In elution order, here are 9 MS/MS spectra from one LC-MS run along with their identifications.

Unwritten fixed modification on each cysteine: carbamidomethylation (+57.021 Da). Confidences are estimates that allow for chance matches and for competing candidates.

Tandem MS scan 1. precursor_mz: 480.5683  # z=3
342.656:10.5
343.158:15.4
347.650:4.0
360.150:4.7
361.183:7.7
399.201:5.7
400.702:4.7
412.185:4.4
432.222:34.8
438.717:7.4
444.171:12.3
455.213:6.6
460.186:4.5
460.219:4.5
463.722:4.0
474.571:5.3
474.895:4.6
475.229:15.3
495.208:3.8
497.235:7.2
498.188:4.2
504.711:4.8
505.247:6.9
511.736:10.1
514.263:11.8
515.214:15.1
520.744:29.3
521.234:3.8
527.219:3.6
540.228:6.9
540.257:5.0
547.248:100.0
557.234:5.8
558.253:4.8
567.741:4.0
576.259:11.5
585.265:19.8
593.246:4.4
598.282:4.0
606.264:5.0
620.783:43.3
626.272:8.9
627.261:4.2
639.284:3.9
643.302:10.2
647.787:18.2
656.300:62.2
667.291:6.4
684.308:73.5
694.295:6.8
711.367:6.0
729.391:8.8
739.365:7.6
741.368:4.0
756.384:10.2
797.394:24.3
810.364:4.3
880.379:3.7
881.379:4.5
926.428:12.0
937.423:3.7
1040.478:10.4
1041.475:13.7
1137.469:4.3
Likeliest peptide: KAAENELHDAADR
Estimated confidence: confident
Also possible: n/a
Mods: none; Elemental formula: C58H94N20O23; Theoretical neutral mass: 1438.6801 Da; Intensity explained: 74%; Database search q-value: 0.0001; Observed mass: 1438.683 Da
Peak identities:
  342.66 y6 2+
  361.18 y3
  399.20 y7 2+
  432.22 y4
  438.72 b8-NH3 2+
  444.17 int AENE
  455.21 y8-NH3 2+
  463.72 y8 2+
  474.57 parent-H2O 3+
  474.90 parent-NH3 3+
  497.24 b5-NH3
  511.74 y9-H2O 2+
  514.26 b5
  520.74 y9 2+
  540.26 b10 2+
  547.25 y5
  576.26 y10-H2O 2+
  585.27 y10 2+
  620.78 y11 2+
  626.27 b6-NH3
  643.30 b6
  647.79 y12-NH3 2+
  656.30 y12 2+
  667.29 y6-NH3
  684.31 y6
  739.37 b7-NH3
  756.38 b7
  797.39 y7
  926.43 y8
  1040.48 y9

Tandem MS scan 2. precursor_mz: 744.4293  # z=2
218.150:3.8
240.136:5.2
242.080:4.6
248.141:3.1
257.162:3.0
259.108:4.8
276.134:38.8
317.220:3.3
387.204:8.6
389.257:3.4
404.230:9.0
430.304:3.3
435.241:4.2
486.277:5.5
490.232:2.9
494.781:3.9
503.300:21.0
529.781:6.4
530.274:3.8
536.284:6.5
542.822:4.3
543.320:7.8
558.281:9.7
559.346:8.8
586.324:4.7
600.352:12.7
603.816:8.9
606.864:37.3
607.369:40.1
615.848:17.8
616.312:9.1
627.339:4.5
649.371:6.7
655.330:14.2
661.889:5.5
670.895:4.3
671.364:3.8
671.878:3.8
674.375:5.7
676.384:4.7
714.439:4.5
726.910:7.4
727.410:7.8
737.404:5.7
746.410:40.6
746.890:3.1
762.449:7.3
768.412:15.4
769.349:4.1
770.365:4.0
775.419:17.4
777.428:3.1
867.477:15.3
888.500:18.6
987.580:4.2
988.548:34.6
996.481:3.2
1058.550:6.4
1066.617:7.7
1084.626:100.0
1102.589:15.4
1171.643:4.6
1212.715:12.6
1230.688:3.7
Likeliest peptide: FQKPVITDELVAK
Estimated confidence: confident
Also possible: n/a
Mods: none; Elemental formula: C69H114N16O20; Theoretical neutral mass: 1486.8395 Da; Intensity explained: 56%; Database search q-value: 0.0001; Observed mass: 1486.844 Da
Peak identities:
  218.15 y2
  248.14 a2
  257.16 int QK
  259.11 b2-NH3
  276.13 b2
  317.22 y3
  387.20 b3-NH3
  404.23 b3
  430.30 y4
  529.78 b9 2+
  542.82 y10 2+
  559.35 y5
  586.32 b10 2+
  600.35 b5
  606.86 y11 2+
  607.37 y11 2+ iso1
  627.34 b11-NH3 2+
  655.33 int PVITDE
  661.89 y12-H2O 2+
  670.90 y12 2+
  674.38 y6
  775.42 y7
  888.50 y8
  987.58 y9
  1058.55 b9
  1066.62 y10-H2O
  1084.63 y10
  1171.64 b10
  1212.72 y11

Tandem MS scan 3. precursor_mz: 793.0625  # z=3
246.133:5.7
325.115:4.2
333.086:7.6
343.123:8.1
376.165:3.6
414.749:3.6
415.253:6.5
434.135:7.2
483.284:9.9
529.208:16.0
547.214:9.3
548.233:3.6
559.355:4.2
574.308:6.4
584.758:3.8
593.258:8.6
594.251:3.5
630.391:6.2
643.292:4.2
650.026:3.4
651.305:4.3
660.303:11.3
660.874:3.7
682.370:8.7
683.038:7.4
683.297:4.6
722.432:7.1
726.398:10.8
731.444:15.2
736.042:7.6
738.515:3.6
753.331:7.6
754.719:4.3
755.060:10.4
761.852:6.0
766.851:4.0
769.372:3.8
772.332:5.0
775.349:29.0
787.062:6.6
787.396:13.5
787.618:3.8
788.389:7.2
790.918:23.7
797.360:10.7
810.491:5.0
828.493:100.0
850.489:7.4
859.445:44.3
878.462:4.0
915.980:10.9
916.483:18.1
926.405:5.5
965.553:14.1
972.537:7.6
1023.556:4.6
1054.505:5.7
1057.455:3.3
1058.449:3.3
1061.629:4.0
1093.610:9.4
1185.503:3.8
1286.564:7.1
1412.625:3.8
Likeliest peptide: DGCTLLHEMQVQHPTASLIAR
Estimated confidence: confident
Also possible: n/a
Mods: only the fixed ones; Elemental formula: C100H165N31O32S2; Theoretical neutral mass: 2376.1678 Da; Intensity explained: 75%; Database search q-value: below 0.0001; Observed mass: 2376.166 Da
Peak identities:
  333.09 b3
  414.75 y8 2+
  434.14 b4
  483.28 y9 2+
  529.21 b5-H2O
  547.21 b5
  559.36 y5
  593.26 b10 2+
  630.39 y6
  660.30 b6
  660.87 y12 2+
  682.37 y18 3+
  726.40 y13 2+
  731.44 y7
  754.72 y20 3+
  755.06 y20 3+ iso1
  769.37 a7
  775.35 b13 2+
  787.06 parent-H2O 3+
  787.40 parent-NH3 3+
  790.92 y14 2+
  797.36 b7
  810.49 y8-H2O
  828.49 y8
  859.45 y15 2+
  915.98 y16 2+
  916.48 y16 2+ iso1
  926.41 b8
  965.55 y9
  972.54 y17 2+
  1057.46 b9
  1058.45 b9 iso1
  1093.61 y10
  1185.50 b10
  1412.63 b12

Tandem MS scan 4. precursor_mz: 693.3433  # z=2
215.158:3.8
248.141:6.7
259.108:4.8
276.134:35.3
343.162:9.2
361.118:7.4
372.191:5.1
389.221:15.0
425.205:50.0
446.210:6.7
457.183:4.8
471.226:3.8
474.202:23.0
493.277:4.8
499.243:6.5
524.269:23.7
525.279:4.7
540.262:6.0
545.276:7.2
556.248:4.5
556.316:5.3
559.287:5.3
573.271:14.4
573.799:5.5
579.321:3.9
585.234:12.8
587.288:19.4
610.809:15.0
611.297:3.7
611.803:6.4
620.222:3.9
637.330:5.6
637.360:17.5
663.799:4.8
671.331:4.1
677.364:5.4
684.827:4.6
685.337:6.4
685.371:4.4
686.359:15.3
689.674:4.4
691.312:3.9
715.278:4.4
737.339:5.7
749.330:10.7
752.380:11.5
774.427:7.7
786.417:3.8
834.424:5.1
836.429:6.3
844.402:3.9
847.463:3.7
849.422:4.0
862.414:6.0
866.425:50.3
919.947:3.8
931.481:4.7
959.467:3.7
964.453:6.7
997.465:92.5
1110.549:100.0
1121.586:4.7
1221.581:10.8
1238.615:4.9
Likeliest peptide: FQIMNDLVYDK
Estimated confidence: confident
Also possible: n/a
Mods: none; Elemental formula: C63H96N14O19S; Theoretical neutral mass: 1384.6697 Da; Intensity explained: 69%; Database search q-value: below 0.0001; Observed mass: 1384.672 Da
Peak identities:
  248.14 a2
  259.11 b2-NH3
  276.13 b2
  343.16 int NDL
  361.12 int MND
  372.19 b3-NH3
  389.22 b3
  425.21 y3
  474.20 int IMND
  499.24 y8 2+
  524.27 y4
  610.81 y10-H2O 2+
  611.30 y10-NH3 2+
  637.36 y5
  684.83 parent-NH3 2+
  749.33 b6
  752.38 y6
  834.42 a7
  844.40 b7-H2O
  862.41 b7
  866.43 y7
  997.47 y8
  1110.55 y9
  1221.58 b10-H2O
  1238.62 y10

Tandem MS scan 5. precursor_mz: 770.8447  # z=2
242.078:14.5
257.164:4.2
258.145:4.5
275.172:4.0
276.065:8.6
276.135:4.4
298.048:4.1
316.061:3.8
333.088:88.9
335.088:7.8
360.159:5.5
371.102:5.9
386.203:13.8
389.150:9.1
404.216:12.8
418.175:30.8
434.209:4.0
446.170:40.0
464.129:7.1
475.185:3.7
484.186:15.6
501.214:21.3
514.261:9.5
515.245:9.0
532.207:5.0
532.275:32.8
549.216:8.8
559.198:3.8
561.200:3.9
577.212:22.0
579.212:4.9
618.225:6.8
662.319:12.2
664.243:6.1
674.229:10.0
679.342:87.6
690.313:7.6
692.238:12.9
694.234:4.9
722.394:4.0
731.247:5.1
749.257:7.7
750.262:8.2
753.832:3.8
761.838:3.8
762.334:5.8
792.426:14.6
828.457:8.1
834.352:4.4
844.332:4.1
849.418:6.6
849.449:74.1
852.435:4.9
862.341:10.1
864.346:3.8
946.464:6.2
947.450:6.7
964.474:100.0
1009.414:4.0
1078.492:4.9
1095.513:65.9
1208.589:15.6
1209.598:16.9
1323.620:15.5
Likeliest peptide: GCDLMDGIFQEQK
Estimated confidence: confident
Also possible: n/a
Mods: only the fixed ones; Elemental formula: C64H101N17O23S2; Theoretical neutral mass: 1539.6698 Da; Intensity explained: 83%; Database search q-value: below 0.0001; Source protein: Succinate dehydrogenase [ubiquinone] flavoprotein subunit, mitochondrial (EDS130_LOCUS12588, A0A814DMV3); Observed mass: 1539.675 Da
Peak identities:
  258.15 y2-NH3
  275.17 y2
  276.07 int CD
  276.14 int FQ
  333.09 b3
  360.16 int DLM
  386.20 y3-H2O
  389.15 int CDL
  404.22 y3
  418.18 a4
  446.17 b4
  475.19 int DLMD
  514.26 y4-H2O
  515.25 y4-NH3
  532.28 y4
  549.22 a5
  559.20 b5-H2O
  577.21 b5
  662.32 y11 2+
  664.24 a6
  674.23 b6-H2O
  679.34 y5
  692.24 b6
  731.25 b7-H2O
  749.26 b7
  761.84 parent-H2O 2+
  762.33 parent-NH3 2+
  792.43 y6
  834.35 a8
  844.33 b8-H2O
  849.45 y7
  862.34 b8
  946.46 y8-H2O
  947.45 y8-NH3
  964.47 y8
  1009.41 b9
  1078.49 y9-NH3
  1095.51 y9
  1208.59 y10
  1209.60 y10 iso1
  1323.62 y11

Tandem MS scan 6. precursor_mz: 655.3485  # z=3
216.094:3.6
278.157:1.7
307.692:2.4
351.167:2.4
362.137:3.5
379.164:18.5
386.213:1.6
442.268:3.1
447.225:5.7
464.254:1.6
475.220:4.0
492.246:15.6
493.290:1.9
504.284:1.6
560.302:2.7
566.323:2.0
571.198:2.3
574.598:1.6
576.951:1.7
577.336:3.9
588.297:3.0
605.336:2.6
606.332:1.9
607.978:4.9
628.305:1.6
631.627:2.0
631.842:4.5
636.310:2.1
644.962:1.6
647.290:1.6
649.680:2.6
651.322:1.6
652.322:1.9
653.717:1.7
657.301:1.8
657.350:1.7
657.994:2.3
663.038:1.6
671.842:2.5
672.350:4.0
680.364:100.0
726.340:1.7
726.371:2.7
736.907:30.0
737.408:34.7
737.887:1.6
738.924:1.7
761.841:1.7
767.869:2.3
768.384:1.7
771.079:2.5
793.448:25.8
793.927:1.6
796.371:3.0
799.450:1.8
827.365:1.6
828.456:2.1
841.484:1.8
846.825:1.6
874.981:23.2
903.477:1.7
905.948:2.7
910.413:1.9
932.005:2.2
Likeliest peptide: TNYLLPMFRPRATVER
Estimated confidence: fairly confident
Also possible: n/a
Mods: none; Elemental formula: C88H142N26O23S; Theoretical neutral mass: 1963.0462 Da; Intensity explained: 75%; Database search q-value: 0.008; Observed mass: 1963.024 Da
Peak identities:
  216.09 b2
  351.17 a3
  362.14 b3-NH3
  379.16 b3
  475.22 b4-NH3
  492.25 b4
  504.28 y4
  566.32 y9 2+
  577.34 a5
  588.30 b5-NH3
  605.34 b5
  631.84 y10 2+
  649.68 parent-NH3 3+
  680.36 y11 2+
  736.91 y12 2+
  737.41 y12 2+ iso1
  793.45 y13 2+
  828.46 y7
  874.98 y14 2+
  932.01 y15 2+

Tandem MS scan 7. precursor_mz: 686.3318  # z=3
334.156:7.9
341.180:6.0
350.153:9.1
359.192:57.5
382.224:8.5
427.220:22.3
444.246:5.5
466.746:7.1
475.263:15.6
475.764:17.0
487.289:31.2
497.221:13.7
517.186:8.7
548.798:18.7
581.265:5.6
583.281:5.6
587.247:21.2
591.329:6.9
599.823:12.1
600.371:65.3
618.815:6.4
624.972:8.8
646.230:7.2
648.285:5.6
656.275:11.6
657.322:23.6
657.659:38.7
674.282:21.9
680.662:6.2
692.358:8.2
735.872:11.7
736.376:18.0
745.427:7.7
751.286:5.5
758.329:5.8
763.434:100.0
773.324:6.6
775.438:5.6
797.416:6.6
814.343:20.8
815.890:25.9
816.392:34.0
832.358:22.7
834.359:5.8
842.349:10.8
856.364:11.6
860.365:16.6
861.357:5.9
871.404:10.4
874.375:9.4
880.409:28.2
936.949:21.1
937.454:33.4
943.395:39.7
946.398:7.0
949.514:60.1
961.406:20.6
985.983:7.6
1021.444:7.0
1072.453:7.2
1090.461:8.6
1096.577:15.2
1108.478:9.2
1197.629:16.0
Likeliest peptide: SPLECSWTFWYLKPDK
Estimated confidence: fairly confident
Also possible: n/a
Mods: only the fixed ones; Elemental formula: C98H137N21O26S; Theoretical neutral mass: 2055.9764 Da; Intensity explained: 83%; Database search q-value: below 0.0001; Observed mass: 2055.974 Da
Peak identities:
  334.16 int FW
  341.18 y3-H2O
  350.15 int WY
  359.19 y3
  382.22 y6 2+
  427.22 b4
  466.75 y7-NH3 2+
  475.26 y7 2+
  475.76 y7 2+ iso1
  487.29 y4
  497.22 int FWY
  548.80 y8 2+
  587.25 b5
  591.33 int WYLK
  600.37 y5
  624.97 y14 3+
  656.28 b6-H2O
  657.32 y15 3+
  657.66 y15 3+ iso1
  674.28 b6
  680.66 parent-NH3 3+
  692.36 y10 2+
  735.87 y11 2+
  736.38 y11 2+ iso1
  745.43 y6-H2O
  763.43 y6
  773.32 int PLECSW
  815.89 y12 2+
  816.39 y12 2+ iso1
  842.35 b7-H2O
  860.37 b7
  871.40 y13-H2O 2+
  880.41 y13 2+
  936.95 y14 2+
  937.45 y14 2+ iso1
  943.40 b8-H2O
  949.51 y7
  961.41 b8
  1090.46 b9-H2O
  1096.58 y8
  1108.48 b9
  1197.63 y9

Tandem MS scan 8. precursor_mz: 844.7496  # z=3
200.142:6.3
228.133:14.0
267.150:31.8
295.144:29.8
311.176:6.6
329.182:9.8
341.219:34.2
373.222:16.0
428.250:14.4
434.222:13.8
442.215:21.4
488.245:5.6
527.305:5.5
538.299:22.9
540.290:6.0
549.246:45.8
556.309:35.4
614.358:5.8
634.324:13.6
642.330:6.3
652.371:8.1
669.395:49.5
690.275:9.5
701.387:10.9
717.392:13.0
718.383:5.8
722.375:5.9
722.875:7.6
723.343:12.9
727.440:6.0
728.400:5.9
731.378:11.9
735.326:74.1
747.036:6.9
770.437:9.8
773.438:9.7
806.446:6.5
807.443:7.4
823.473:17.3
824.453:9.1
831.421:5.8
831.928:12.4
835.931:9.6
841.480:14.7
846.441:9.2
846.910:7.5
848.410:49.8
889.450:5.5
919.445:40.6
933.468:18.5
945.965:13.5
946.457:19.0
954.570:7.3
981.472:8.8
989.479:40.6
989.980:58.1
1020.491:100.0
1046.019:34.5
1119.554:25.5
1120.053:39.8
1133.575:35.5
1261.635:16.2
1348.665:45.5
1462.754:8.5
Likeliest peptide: FFFLSNDEMLEILSETKDPTR
Estimated confidence: confident
Also possible: n/a
Mods: none; Elemental formula: C114H174N26O37S; Theoretical neutral mass: 2531.2254 Da; Intensity explained: 30%; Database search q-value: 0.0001; Observed mass: 2531.227 Da
Peak identities:
  267.15 a2
  295.14 b2
  373.22 y3
  442.22 b3
  488.25 y4
  642.33 b5
  701.39 y12 2+
  717.39 y6
  831.42 y14 2+
  846.44 y7
  933.47 y8
  945.97 y16 2+
  989.48 y17 2+
  989.98 y17 2+ iso1
  1046.02 y18 2+
  1119.55 y19 2+
  1120.05 b19-H2O 2+

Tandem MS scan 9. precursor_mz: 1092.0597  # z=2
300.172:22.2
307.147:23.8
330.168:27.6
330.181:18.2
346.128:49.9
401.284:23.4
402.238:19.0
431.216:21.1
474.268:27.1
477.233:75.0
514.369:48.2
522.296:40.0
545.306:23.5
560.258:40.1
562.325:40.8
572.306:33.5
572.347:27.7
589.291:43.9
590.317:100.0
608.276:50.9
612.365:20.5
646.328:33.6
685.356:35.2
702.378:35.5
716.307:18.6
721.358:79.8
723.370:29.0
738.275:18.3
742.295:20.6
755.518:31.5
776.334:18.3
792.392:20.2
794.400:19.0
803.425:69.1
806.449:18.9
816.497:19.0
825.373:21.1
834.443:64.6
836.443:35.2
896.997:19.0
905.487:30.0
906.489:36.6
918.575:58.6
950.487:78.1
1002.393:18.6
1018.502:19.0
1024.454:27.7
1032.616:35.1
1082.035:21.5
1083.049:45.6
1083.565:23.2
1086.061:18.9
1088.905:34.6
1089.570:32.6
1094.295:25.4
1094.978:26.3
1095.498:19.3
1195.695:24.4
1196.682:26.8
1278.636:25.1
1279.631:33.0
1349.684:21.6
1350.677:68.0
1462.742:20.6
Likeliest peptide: FSLEIMLANDVFTLDDALR
Estimated confidence: confident
Also possible: n/a
Mods: none; Elemental formula: C98H155N23O31S; Theoretical neutral mass: 2182.0980 Da; Intensity explained: 45%; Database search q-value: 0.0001; Observed mass: 2182.105 Da
Peak identities:
  330.17 int SLE
  330.18 b3-H2O
  474.27 y4
  477.23 b4
  562.33 a5
  572.31 b5-H2O
  589.29 y5
  590.32 b5
  685.36 y6-NH3
  702.38 y6
  721.36 b6
  723.37 y13-NH3 2+
  803.43 y7
  806.45 a7
  834.44 b7
  905.49 b8
  950.49 y8
  1018.50 y18 2+
  1083.05 parent-H2O 2+
  1278.64 y11
  1279.63 y11 iso1
  1349.68 y12
  1462.74 y13

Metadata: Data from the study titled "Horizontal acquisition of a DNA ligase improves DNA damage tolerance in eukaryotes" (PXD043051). The sample derives from Adineta vaga. Recorded for this sample: material: whole animal soluble protein extract. The peptides result from digestion with trypsin. Instrument for these spectra: timsTOF Pro.